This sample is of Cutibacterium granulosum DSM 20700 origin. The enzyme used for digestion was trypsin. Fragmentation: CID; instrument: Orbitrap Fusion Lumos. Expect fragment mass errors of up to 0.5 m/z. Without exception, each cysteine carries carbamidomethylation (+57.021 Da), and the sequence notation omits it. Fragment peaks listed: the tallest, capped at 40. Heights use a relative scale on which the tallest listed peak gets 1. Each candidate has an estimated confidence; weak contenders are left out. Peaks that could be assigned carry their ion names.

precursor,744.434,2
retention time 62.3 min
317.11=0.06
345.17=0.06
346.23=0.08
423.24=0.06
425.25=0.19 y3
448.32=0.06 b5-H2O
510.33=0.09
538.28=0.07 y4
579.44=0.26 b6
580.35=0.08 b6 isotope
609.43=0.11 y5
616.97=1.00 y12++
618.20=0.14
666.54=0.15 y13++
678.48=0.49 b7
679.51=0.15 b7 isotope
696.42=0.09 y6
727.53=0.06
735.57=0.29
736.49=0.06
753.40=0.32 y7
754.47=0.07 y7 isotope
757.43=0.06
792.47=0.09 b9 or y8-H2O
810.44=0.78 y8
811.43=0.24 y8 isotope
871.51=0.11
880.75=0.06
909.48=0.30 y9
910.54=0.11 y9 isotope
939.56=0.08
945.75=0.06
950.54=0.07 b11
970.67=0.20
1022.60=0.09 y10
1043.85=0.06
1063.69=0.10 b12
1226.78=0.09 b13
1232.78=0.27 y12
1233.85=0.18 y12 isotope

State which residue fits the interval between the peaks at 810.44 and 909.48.
Gap of 99.04 observed, consistent with residue mass 99.07 for valine (V).

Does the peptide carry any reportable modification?
No modification to report.

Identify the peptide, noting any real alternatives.
GVVPILVGGSALYSR (near certain, 99%)

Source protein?
tRNA dimethylallyltransferase (miaA, U1FF95), residues 97 to 111.

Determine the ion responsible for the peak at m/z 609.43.
The ion observed at m/z 609.43 is y5. It represents the last 5 residues (ALYSR), charge 1+.

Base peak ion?
m/z 616.97 is assigned as y12++, that is, the last 12 residues (PILVGGSALYSR), charge 2+.